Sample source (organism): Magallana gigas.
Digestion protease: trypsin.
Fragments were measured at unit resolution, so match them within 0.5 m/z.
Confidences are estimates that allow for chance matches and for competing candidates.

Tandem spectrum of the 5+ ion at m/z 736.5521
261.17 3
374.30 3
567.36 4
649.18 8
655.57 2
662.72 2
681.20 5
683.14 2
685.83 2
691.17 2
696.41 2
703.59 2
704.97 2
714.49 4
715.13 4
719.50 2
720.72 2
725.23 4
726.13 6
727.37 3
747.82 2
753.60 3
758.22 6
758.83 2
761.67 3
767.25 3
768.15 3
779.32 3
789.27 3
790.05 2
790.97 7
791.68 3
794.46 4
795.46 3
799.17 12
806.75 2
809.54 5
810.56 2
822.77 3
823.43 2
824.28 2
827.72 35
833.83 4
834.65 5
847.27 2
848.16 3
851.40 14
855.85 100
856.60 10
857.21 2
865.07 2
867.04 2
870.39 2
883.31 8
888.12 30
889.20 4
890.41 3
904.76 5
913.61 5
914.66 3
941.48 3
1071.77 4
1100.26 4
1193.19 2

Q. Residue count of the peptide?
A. Residue count: 31.

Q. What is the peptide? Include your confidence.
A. MELNYDREEEAGTPVHIVNWLNQMLEGEHPK
Reliability: 0.99

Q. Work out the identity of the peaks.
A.
b2	261.17
b3	374.30
y5	567.36
y16^3	649.18
y6	696.41
y7	809.54
y7 iso1	810.56

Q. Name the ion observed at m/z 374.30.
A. m/z 374.30 is labelled b3, which refers to the first 3 residues (MEL), charge 1+.

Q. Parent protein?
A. Calponin-homology (CH) domain-containing protein (A0A8W8N0S0), residues 45 to 75; it is shared, with other genes numbering 1.